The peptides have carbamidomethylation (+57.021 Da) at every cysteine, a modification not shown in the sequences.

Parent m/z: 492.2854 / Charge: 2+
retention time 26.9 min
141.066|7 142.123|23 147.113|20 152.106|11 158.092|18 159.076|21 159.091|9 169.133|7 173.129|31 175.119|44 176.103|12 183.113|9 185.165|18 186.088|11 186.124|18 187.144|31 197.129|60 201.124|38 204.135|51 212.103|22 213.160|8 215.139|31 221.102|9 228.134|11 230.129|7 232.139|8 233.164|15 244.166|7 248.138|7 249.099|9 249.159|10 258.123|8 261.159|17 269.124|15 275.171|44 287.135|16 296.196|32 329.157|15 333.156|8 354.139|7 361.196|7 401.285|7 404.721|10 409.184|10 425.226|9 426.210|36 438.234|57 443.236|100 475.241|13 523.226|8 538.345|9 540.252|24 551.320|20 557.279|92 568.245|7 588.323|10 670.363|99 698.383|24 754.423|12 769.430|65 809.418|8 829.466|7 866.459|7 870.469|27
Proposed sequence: LTVLNPNGR [0.99]
Molecular formula: C42H74N14O13
Calculated monoisotopic mass: 982.5560 Da
Bond coverage: 6 of 8
Organism: Madurella mycetomatis
Measured neutral mass: 982.556 Da
Annotated peaks:
141.066|7 [?] 142.123|23 [?] 147.113|20 [?] 152.106|11 [?] 158.092|18 [y1-NH3+] 159.076|21 [?] 159.091|9 [?] 169.133|7 [?] 173.129|31 [internal-TV-CO] 175.119|44 [y1+] 176.103|12 [?] 183.113|9 [internal-TV-H2O] 185.165|18 [internal-VL-CO] 186.088|11 [?] 186.124|18 [?] 187.144|31 [a2+] 197.129|60 [b2-H2O+] 201.124|38 [internal-TV] 204.135|51 [?] 212.103|22 [internal-NP] 213.160|8 [internal-VL] 215.139|31 [b2+] 221.102|9 [?] 228.134|11 [internal-LN] 230.129|7 [?] 232.139|8 [y2+] 233.164|15 [?] 244.166|7 [?] 248.138|7 [?] 249.099|9 [?] 249.159|10 [?] 258.123|8 [?] 261.159|17 [?] 269.124|15 [internal-PNG] 275.171|44 [?] 287.135|16 [?] 296.196|32 [b3-H2O+] 329.157|15 [y3-NH3+] 333.156|8 [?] 354.139|7 [?] 361.196|7 [?] 401.285|7 [?] 404.721|10 [?] 409.184|10 [?] 425.226|9 [y4-H2O+] 426.210|36 [y4-NH3+] 438.234|57 [?] 443.236|100 [y4+] 475.241|13 [?] 523.226|8 [?] 538.345|9 [?] 540.252|24 [y5-NH3+] 551.320|20 [?] 557.279|92 [y5+] 568.245|7 [?] 588.323|10 [?] 670.363|99 [y6+] 698.383|24 [?] 754.423|12 [?] 769.430|65 [y7+] 809.418|8 [?] 829.466|7 [?] 866.459|7 [?] 870.469|27 [?]

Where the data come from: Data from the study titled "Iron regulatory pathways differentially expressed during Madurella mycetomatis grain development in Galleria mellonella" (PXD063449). organism=Madurella mycetomatis. Sample details: strain: MM55; material: mycelia; treatment: iron limitation; time: 7 days; medium: iron-deplete yeast nitrogen base with glucose and glutamine, pH 6.5; extract: SDS lysate, FASP tryptic digest. Enzyme: trypsin. The measurements used Q Exactive as the mass spectrometer and HCD for fragmentation.